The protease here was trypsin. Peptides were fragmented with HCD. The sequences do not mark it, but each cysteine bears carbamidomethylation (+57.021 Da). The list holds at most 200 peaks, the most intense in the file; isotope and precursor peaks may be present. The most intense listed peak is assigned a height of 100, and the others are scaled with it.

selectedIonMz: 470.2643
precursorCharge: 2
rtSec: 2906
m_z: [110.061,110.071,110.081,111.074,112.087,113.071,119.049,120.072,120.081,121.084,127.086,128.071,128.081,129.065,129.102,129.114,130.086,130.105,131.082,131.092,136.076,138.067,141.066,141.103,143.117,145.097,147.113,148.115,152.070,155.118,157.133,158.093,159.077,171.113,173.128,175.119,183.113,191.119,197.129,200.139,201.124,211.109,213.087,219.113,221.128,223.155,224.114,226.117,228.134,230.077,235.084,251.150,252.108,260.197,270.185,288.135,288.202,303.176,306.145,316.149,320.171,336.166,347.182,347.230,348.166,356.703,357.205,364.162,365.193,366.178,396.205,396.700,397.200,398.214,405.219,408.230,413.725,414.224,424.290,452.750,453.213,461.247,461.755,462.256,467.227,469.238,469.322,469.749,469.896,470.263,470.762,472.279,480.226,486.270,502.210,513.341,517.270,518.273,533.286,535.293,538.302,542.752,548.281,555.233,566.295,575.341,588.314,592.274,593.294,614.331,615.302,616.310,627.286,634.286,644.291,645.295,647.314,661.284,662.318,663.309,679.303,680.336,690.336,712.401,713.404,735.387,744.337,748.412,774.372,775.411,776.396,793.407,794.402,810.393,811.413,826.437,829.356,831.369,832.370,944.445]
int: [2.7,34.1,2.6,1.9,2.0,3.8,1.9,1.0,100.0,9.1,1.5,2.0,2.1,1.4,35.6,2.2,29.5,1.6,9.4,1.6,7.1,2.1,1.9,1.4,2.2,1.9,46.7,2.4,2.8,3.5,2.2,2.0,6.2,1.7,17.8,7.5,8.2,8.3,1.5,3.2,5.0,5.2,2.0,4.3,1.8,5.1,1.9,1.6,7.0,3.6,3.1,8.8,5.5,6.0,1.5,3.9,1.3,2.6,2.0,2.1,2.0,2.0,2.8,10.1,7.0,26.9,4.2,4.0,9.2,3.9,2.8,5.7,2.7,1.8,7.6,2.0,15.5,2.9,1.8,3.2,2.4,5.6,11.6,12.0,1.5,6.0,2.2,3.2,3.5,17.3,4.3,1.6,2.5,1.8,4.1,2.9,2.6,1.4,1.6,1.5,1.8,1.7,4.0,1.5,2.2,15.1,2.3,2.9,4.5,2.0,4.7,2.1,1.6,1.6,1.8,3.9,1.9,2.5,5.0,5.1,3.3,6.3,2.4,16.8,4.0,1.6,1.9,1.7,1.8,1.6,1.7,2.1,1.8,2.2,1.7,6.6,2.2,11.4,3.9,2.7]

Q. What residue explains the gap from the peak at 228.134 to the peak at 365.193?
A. Delta = 137.059; match: histidine (H) (residue mass 137.059).

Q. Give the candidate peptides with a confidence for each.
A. LNHLDSLK
Match probability: 0.99

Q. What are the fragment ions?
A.
110.07  immonium H
111.07  immonium H M+1
129.10  y1-18
130.09  y1-17
130.11  y1-18 M+1
147.11  y1
148.12  y1 M+1
173.13  int. SL-28
183.11  int. SL-18
200.14  a2
201.12  int. SL
211.11  b2-17
223.16  int. HL-28
224.11  int. NH-28
228.13  b2
251.15  int. HL
252.11  int. NH
260.20  y2
316.15  int. LDS
347.18  b3-18
347.23  y3
348.17  b3-17
356.70  y6^2
357.21  y6^2 M+1
365.19  b3
366.18  int. HLD
413.73  y7^2
414.22  y7^2 M+1
453.21  int. HLDS
461.25  b4-17
461.76  precursor-17^2
462.26  y4
470.26  precursor^2
470.76  precursor^2 M+1
575.34  y5
662.32  b6-18
663.31  b6-17
680.34  b6
712.40  y6
713.40  y6 M+1
775.41  b7-18
776.40  b7-17
826.44  y7

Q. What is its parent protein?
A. Hemoglobin subunit beta-1 (Hbb-b1, P02088, Mus musculus), residues 76 to 83 (not unique: other genes encoding it, 3).

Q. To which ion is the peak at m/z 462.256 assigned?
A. The ion observed at m/z 462.256 is y4. It represents the last 4 residues (DSLK), charge 1+.